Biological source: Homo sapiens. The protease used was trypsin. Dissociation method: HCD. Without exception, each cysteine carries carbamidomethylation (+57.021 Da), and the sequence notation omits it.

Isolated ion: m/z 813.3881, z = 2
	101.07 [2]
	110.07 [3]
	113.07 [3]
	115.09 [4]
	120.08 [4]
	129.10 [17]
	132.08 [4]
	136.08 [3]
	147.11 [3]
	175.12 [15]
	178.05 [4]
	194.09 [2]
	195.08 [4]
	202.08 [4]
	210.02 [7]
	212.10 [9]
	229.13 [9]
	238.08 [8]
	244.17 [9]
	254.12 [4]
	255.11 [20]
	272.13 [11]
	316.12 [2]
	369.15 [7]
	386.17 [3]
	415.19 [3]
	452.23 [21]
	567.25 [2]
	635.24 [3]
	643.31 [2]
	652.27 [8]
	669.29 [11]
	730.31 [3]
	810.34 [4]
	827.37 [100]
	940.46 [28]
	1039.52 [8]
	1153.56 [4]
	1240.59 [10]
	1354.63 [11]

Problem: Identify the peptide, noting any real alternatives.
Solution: NR[Deamidated]NSNVIPYDYNR
P(correct): 85%
Alternatives: N[Deamidated]RNSNVIPYDYNR (confidence 15%)

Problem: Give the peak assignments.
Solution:
136.08: immonium Y
175.12: y(1)
202.08: internal NS
254.12: b(2)-H2O
255.11: b(2)-NH3
272.13: b(2)
316.12: internal NSN
369.15: b(3)-NH3
386.17: b(3)
415.19: internal NSNV
452.23: y(3)
567.25: y(4)
669.29: b(6)-NH3
730.31: y(5)
810.34: y(6)-NH3
827.37: y(6)
940.46: y(7)
1039.52: y(8)
1153.56: y(9)
1240.59: y(10)
1354.63: y(11)

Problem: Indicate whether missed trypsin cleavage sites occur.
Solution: Missed cleavages: none.

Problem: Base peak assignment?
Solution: The peak at m/z 827.37 is assigned to y(6), which represents the last 6 residues (PYDYNR), charge 1+.

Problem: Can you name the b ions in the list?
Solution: b2 and b3.